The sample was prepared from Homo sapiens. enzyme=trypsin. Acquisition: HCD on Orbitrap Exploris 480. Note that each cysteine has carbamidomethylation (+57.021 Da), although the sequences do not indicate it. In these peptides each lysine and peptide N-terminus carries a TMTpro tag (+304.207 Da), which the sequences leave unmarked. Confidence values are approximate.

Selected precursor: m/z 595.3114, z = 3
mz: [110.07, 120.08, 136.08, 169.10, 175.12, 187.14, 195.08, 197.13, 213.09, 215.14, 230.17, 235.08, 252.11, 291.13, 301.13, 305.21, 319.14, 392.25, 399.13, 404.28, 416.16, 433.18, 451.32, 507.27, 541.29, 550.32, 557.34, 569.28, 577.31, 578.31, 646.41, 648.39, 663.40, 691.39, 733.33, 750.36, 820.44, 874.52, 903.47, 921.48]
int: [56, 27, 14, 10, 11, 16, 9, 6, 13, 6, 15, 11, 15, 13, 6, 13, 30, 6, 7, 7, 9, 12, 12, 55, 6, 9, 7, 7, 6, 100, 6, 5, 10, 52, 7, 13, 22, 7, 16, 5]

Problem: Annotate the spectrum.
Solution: 110.07 (immonium H), 120.08 (immonium F), 136.08 (immonium Y), 187.14 (int TL-CO), 197.13 (int TL-H2O), 215.14 (int TL), 252.11 (int NH), 301.13 (y2-H2O), 305.21 (cleaved tag), 319.14 (y2), 392.25 (b1), 416.16 (y3-NH3), 433.18 (y3), 507.27 (b2), 550.32 (a3), 578.31 (b3), 663.40 (a4), 691.39 (b4), 733.33 (y6-NH3), 750.36 (y6), 820.44 (b5), 903.47 (b6-H2O), 921.48 (b6)

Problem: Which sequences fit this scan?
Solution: SDALETLGFLNHY (0.99)